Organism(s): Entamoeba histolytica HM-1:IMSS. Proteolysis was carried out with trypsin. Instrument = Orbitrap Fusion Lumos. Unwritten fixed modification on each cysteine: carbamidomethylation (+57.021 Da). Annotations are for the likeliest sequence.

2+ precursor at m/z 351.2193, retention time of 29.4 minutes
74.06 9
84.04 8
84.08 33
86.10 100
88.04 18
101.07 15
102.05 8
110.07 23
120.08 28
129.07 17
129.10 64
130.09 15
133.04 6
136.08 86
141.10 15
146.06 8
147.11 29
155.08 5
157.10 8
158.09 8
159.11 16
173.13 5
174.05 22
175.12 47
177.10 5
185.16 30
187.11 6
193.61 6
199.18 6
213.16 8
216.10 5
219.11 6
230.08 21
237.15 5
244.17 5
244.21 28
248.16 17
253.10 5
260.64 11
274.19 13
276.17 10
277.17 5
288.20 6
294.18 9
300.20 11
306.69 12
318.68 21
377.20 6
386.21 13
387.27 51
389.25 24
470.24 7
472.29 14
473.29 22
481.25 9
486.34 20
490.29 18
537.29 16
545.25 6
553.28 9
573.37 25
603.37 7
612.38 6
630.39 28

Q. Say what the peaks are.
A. imm(L/I) (86.10), a2 (101.07), b2 (129.07), y1-NH3 (158.09), y1 (175.12), b3 (216.10), y2 (274.19), y6-H2O++ (306.69), y3 (387.27), y4 (486.34), y5 (573.37), y6-H2O (612.38), y6 (630.39)

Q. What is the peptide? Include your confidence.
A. AGSVLVR
P(correct): 0.99

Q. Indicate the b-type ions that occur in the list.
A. b2 and b3.

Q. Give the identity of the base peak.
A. m/z 86.10: imm(L/I), the immonium ion of leucine or isoleucine.

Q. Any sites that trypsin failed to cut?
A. Zero.